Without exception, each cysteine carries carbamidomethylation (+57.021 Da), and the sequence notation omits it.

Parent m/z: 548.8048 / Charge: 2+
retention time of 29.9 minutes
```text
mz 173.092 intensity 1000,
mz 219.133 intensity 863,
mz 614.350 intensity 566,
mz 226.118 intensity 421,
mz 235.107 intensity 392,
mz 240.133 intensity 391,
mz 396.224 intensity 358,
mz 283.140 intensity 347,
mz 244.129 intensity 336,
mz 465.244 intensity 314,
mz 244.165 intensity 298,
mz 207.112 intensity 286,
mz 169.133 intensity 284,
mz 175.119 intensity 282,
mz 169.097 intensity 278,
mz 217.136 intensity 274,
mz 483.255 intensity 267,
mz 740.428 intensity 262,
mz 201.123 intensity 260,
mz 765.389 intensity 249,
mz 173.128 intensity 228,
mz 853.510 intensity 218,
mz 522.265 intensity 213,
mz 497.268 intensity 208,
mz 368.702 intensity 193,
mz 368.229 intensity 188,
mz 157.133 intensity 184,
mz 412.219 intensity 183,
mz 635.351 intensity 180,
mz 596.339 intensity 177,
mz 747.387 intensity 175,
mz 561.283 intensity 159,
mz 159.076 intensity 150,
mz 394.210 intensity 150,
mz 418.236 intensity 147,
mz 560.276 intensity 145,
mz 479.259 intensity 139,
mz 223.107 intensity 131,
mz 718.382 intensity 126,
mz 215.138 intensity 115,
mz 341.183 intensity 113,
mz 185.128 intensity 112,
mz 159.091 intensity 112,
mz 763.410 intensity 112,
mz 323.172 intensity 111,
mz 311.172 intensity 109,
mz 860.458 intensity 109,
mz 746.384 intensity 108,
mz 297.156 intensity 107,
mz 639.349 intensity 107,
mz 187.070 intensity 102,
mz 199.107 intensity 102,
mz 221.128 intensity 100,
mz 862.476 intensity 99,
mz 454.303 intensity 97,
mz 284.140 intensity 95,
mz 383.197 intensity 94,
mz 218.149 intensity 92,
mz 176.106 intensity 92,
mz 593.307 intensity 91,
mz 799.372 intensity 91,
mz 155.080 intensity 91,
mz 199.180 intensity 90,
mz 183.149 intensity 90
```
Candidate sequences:
1. TAAPAAPQGLTV, 0.99
Modifications: none; Calculated monoisotopic mass: 1095.5924 Da; Error: +2.4 ppm; Backbone bonds with an ion: 7 of 11; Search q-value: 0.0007; Order taken from the database: T1-A2, P7-G9, T11-V12
Ion assignments: 155.08 b2-18 | 173.09 b2 | 201.12 y2-18 | 219.13 y2 | 226.12 b3-18 | 240.13 AAP internal | 244.13 b3 | 283.14 PQG internal | 297.16 APQ internal | 311.17 AAPA internal | 323.17 b4-18 | 341.18 b4 | 394.21 b5-18 | 396.22 PQGL internal | 412.22 b5 | 465.24 b6-18 | 483.26 b6 | 497.27 PQGLT internal | 522.27 PAAPQG internal | 596.34 y6-18 | 614.35 y6 | 765.39 b9 | 860.46 b10-18

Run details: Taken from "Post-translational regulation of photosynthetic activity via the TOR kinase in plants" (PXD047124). The analysed material came from Nicotiana benthamiana. Sample details: material: leaf; treatment: biotin labelling; time: 2 h; extract: streptavidin enrichment of biotinylated proteins. enzyme=trypsin. The mass spectrometer used was Q Exactive, with HCD as the fragmentation method.